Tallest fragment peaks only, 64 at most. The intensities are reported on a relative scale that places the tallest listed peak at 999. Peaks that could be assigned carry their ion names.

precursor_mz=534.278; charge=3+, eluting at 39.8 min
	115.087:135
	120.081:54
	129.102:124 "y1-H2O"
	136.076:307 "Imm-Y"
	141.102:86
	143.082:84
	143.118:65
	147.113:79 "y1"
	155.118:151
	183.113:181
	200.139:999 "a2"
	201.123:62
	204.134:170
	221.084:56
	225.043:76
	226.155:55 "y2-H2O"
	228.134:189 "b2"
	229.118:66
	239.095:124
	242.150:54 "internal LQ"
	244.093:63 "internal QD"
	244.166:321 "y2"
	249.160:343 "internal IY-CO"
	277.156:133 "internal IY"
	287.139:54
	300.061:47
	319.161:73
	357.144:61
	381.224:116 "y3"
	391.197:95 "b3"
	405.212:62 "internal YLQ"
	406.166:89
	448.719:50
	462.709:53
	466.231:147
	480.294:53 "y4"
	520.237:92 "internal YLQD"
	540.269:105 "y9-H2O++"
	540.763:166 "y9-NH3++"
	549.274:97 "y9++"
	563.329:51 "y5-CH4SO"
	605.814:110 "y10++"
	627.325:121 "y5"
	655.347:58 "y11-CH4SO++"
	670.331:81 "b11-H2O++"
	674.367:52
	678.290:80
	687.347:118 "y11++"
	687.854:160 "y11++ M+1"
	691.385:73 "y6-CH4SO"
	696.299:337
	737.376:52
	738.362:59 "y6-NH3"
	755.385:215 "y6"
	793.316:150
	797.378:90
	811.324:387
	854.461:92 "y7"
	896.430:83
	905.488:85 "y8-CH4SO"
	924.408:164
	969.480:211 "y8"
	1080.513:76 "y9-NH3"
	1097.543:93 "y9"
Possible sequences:
- NIYLQDVQM[Oxidation]VHPK, confident, 99%
Modifications: oxidation on M9; Matched intensity: 61%; Cleavages seen: 11 of 12; From protein: GLIPR1-like protein 2 (GLIPR1L2, Q4G1C9); Residues: 100-112; Organism: Homo sapiens; Measured neutral mass: 1599.812 Da

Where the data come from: Species sampled: Homo sapiens. Fragmentation used: HCD.